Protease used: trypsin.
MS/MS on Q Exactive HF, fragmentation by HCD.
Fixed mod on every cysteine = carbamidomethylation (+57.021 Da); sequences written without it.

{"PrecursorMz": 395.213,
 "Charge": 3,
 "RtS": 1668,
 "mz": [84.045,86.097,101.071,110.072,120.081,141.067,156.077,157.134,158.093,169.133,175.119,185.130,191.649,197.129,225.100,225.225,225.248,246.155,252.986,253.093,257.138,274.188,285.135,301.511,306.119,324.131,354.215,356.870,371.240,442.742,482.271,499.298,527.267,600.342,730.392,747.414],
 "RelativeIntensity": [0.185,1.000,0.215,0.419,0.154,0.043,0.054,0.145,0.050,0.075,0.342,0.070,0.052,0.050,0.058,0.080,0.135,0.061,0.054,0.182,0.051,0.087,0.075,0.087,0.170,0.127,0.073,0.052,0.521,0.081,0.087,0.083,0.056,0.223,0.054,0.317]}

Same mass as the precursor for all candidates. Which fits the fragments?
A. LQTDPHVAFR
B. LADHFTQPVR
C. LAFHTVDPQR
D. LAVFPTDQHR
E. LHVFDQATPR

Result: B, LADHFTQPVR. Matched b and y ions per candidate: 1 for A, 8 for B, 2 for C, 2 for D and 1 for E.

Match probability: 99%
Ions assigned:
84.05,immonium Q-17
86.10,immonium L/I
101.07,immonium Q
110.07,immonium H
120.08,immonium F
157.13,a2
158.09,y1-17
169.13,PV-28 internal
175.12,y1
185.13,b2
197.13,PV internal
225.10,DH-28 internal
253.09,DH internal
257.14,HF-28 internal
274.19,y2
285.14,HF internal
324.13,ADH internal
354.22,y3-17
371.24,y3
442.74,y7^2+
482.27,y4-17
499.30,y4
527.27,y9-17^2+
600.34,y5
730.39,y6-17
747.41,y6